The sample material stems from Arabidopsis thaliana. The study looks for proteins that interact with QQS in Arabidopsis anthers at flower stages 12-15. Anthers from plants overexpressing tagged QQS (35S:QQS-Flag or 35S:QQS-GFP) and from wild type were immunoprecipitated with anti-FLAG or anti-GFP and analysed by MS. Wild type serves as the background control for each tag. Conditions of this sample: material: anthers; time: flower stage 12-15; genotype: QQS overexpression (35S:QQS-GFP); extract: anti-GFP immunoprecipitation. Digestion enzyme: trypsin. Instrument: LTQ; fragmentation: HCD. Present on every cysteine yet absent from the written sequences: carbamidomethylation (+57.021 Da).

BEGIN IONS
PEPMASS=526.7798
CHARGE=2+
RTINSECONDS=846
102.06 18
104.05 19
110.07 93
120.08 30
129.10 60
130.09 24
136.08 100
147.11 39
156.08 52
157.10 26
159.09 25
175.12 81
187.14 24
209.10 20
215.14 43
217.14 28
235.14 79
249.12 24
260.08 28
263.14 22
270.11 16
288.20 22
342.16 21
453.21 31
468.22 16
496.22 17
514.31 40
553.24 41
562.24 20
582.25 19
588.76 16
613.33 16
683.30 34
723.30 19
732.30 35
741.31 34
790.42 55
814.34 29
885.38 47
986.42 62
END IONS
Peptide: YVFEPNKR
Confidence in the match: 0.85
Alternative assignments: another sequence or form, 0.15
PTMs: none
Theoretical neutral mass: 1051.5451 Da
Matched intensity: 30%
Backbone bonds with an ion: 3 of 7
Precursor neutral mass: 1051.545 Da
Order not shown by the fragments: Y1-V2, F3-E4, P5-K7
Assigned peaks:
y1: 175.12
y4: 514.31
y6: 790.42
b2: 263.14
a2: 235.14
immonium E: 102.06
immonium F: 120.08
immonium Y: 136.08